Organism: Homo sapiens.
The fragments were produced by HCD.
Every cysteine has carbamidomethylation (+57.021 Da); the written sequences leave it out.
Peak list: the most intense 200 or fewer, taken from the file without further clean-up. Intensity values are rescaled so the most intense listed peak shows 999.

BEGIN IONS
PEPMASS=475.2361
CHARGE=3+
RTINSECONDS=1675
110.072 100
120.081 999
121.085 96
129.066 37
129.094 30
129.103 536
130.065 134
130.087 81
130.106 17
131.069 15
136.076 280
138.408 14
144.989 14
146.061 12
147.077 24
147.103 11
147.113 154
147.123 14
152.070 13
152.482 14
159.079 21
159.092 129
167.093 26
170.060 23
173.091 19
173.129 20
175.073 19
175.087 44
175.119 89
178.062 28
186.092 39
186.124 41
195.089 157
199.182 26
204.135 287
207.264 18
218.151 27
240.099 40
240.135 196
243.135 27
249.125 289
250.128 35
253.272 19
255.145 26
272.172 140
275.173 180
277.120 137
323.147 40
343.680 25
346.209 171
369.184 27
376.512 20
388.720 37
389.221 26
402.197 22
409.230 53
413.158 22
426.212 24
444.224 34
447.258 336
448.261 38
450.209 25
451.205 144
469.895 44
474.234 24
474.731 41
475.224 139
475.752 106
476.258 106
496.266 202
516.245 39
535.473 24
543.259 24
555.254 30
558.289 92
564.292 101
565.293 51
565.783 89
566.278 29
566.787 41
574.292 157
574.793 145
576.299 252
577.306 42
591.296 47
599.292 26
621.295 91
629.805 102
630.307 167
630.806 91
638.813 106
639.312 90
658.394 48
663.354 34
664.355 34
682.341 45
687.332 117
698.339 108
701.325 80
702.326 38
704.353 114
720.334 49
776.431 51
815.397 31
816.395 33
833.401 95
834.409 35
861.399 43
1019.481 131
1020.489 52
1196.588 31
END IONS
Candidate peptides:
* FEKWEQETAAGK - 99%
Mods: none; Chemical formula: C64H94N16O21; Intensity explained: 60%; Cleavages seen: 11 of 11; From protein: Smoothelin-like protein 2 (SMTNL2, Q2TAL5); Precursor neutral mass: 1422.686 Da
Ion assignments: 120.081 immonium F | 121.085 immonium F isotope | 129.066 int(AG) | 129.103 y1-H2O | 130.087 y1-NH3 | 130.106 y1-H2O isotope | 147.113 y1 | 159.092 immonium W | 173.091 int(TA) | 186.124 y2-H2O | 204.135 y2 | 249.125 a2 | 250.128 a2 isotope | 275.173 y3 | 277.120 b2 | 343.680 y7-H2O++ | 346.209 y4 | 426.212 y11+++ | 444.224 int(EKW) | 447.258 y5 | 448.261 y5 isotope | 558.289 y6-H2O | 565.783 y10-NH3++ | 574.292 y10++ | 574.793 y10++ isotope | 576.299 y6 | 577.306 y6 isotope | 591.296 b4 | 629.805 y11-H2O++ | 630.307 y11-NH3++ | 630.806 y11-NH3++ isotope | 638.813 y11++ | 639.312 y11++ isotope | 687.332 y7-NH3 | 704.353 y7 | 720.334 b5 | 815.397 y8-H2O | 833.401 y8 | 834.409 y8 isotope | 1019.481 y9 | 1020.489 y9 isotope